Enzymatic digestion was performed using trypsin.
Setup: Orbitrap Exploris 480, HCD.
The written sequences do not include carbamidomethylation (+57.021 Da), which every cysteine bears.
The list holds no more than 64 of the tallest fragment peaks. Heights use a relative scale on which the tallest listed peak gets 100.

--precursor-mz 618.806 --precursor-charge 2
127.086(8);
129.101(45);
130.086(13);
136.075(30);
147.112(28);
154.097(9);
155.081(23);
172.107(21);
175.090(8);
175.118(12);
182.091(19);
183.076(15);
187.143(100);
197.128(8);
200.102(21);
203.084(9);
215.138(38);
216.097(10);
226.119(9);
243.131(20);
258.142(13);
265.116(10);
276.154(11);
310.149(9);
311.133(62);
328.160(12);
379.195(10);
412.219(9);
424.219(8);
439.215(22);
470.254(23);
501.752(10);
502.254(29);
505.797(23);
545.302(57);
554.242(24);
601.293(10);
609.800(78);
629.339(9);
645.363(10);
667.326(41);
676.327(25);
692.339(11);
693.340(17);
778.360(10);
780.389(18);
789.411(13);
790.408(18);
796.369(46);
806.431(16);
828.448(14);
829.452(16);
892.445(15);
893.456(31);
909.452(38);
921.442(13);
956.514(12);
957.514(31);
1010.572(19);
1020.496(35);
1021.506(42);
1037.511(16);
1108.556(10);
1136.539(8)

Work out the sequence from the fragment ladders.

For precursor m/z 618.806 and charge 2+: neutral mass 1235.597 Da.

y ladder, read from the C-terminal end, beginning with water plus a proton (19.018):
y1 147.112: +128.094 = K
y2 276.154: +129.042 = E
y3 439.215: +163.061 = Y
y4 554.242: +115.027 = D
y5 667.326: +113.084 = L/I
y6 796.369: +129.043 = E
y7 909.452: +113.083 = L/I
y8 1037.511: +128.059 = Q
y9 1108.556: +71.045 = A
Whole peptide (MH+) minus the last y ion: 128.05 = Q

b ions: N-terminus first, starting mass one proton (1.007):
b2 200.102: +199.095 = a mass that would fit A + Q
b3 328.160: +128.058 = Q

The matching sequence is QAQLELDYEK, which has a calculated mass of 1235.603 Da. The steps do not tell L from I, so the letters chosen there are not shown by the ladders.

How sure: 99%
Annotation:
ion	m/z
y1	147.112
y2	276.154
y3	439.215
y4	554.242
y5	667.326
y6	796.369
y7	909.452
y8	1037.511
y9	1108.556
b2	200.102
b3	328.160
y1-H2O	129.101
y1-NH3	130.086
y2-H2O	258.142
y6-H2O	778.360
b2-H2O	182.091
b2-NH3	183.076
b3-H2O	310.149
b3-NH3	311.133
b4-NH3	424.219
b7-H2O	780.389
a2	172.107
parent-H2O++	609.800
LE-CO internal	215.138
LE internal	243.131
imm Y	136.075